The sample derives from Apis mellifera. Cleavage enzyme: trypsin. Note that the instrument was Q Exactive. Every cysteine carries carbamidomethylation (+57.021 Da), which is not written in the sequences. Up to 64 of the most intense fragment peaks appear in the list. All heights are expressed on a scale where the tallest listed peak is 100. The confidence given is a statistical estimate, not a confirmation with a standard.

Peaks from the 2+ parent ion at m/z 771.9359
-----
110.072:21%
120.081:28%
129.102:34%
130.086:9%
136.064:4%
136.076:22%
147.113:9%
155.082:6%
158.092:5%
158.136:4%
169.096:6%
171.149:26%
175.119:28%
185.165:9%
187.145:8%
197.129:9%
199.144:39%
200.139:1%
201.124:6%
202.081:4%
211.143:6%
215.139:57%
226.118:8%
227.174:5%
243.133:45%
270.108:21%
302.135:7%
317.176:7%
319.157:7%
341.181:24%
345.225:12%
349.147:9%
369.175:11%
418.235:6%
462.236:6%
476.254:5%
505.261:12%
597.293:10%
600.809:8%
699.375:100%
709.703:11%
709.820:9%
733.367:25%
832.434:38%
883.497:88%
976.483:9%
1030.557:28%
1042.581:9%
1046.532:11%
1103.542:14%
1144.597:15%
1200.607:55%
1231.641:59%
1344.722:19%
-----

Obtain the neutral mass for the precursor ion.
(m/z − 1.00728) × 2 = 1541.857 Da.

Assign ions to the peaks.
y1+ = 175.12, y3+ = 345.23, y6+ = 699.38, y8+ = 883.50, y9+ = 1030.56, y10+ = 1144.60, y11+ = 1231.64, y12+ = 1344.72, b2+ = 199.14, y1-NH3+ = 158.09, a2+ = 171.15, AP internal = 169.10, LS internal = 201.12, SN internal = 202.08, PQ internal = 226.12, SNF internal = 349.15, LSNF internal = 462.24, immonium F = 120.08

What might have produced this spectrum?
VVLSNFLAPQEGIR
Estimated probability: 0.99